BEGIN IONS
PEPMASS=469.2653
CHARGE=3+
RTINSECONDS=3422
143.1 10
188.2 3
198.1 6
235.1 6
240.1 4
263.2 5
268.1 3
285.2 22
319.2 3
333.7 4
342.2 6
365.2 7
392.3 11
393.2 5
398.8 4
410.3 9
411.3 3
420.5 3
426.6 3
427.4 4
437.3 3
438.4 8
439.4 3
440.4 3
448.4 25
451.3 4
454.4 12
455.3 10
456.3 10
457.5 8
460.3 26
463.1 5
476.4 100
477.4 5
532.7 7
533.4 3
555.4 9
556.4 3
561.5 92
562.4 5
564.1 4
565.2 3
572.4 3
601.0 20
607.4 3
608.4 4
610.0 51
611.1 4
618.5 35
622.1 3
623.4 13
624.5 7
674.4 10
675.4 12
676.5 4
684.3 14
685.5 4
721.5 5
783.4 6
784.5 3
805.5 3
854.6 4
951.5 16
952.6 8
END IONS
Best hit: (+57.02)-INGIPAVEVHATK, 0.80
Peak identities:
y9++	476.4
y11++	561.5
y12++	618.5
b2	285.2
y9	951.5
y6	684.3
b6	623.4
y7++	392.3
a1 or b2++	143.1
y4	456.3
y5	555.4
y9 isotope	952.6
b3	342.2
y7	783.4
y6 isotope	685.5
y8	854.6
y7 isotope	784.5
y3	319.2
y5 isotope	556.4
b4-H2O	437.3

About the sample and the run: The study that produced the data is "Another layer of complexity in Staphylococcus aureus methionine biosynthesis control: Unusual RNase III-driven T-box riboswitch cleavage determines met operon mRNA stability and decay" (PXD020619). This one is from Staphylococcus aureus subsp. aureus str. Newman. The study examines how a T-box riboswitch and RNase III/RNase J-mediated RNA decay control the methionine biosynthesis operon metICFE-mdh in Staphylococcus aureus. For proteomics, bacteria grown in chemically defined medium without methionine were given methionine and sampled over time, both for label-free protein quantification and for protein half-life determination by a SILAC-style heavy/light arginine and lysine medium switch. Conditions of this sample: strain: Newman; material: cells; medium: chemically defined medium without methionine; treatment: methionine addition after methionine deprivation; dose: 10 mM methionine; time: 60 min after methionine addition; method: Orbitrap Elite, label-free. Enzyme used for proteolysis: trypsin. Which fragmentation method? CID. Low-resolution MS/MS; allow 0.5 m/z on fragment masses.